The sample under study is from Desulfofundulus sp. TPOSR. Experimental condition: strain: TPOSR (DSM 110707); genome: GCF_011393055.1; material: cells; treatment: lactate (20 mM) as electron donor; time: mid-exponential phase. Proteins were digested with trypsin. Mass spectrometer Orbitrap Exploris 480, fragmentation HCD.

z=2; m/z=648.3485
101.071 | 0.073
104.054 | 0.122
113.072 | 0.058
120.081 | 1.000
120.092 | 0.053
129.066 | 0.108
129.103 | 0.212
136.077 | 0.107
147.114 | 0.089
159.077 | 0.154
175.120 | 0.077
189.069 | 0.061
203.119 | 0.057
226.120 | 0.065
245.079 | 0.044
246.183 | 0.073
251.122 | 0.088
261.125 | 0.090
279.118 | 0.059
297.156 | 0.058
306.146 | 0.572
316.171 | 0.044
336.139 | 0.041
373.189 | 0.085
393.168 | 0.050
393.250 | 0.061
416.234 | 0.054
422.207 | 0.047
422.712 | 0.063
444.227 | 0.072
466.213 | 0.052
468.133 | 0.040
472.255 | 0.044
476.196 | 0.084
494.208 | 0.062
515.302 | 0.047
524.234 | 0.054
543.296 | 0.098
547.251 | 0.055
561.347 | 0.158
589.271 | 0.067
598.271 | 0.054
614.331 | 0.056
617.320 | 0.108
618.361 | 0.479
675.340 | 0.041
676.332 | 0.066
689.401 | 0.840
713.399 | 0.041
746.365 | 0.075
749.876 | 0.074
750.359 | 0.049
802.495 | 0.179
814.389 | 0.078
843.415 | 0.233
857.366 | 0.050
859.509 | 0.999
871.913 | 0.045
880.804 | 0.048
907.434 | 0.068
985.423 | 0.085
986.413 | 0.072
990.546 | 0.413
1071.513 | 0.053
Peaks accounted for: 147.11: y1; 246.18: y2; 393.25: y3; 561.35: y5; 618.36: y6; 689.40: y7; 802.50: y8; 859.51: y9; 990.55: y10; 159.08: b2; 306.15: b3; 494.21: b5; 129.10: y1-H2O; 476.20: b5-H2O; 589.27: b6-H2O; 814.39: b9-H2O; 466.21: a5; 101.07: AG-CO internal; 129.07: AG internal; 189.07: MG internal; 226.12: AGP internal; 251.12: FM-CO internal; 279.12: FM internal; 297.16: AGPA internal; 336.14: GFM internal; 373.19: MGIA internal; 104.05: imm M; 120.08: imm F
Leading candidate: TGFMGIAGPAFVK (prob. 0.99)
Molecular formula: C61H94N14O15S | Explained intensity: 73% | Observed mass: 1294.682 Da | Order taken from the database: T1-G2, P9-A10